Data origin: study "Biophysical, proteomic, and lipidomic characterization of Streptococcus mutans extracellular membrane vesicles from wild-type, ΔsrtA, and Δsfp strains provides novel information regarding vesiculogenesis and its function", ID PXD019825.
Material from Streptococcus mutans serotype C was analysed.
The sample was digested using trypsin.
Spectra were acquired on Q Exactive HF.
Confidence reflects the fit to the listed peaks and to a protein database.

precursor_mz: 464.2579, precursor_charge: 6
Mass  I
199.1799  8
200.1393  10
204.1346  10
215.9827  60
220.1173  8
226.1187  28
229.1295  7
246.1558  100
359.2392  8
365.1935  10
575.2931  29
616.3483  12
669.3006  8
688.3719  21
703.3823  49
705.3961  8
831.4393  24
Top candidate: QVHINIVEIKSPDLDAHLVGENIAR
Estimated confidence: 60%
Measured neutral mass: 2779.504 Da
Interpreted peaks:
* 246.1558 = y2
* 575.2931 = b5-NH3
* 688.3719 = b6-NH3
* 200.1393 = a2
* 365.1935 = b3
* 359.2392 = y3
* 705.3961 = b6
* 229.1295 = y2-NH3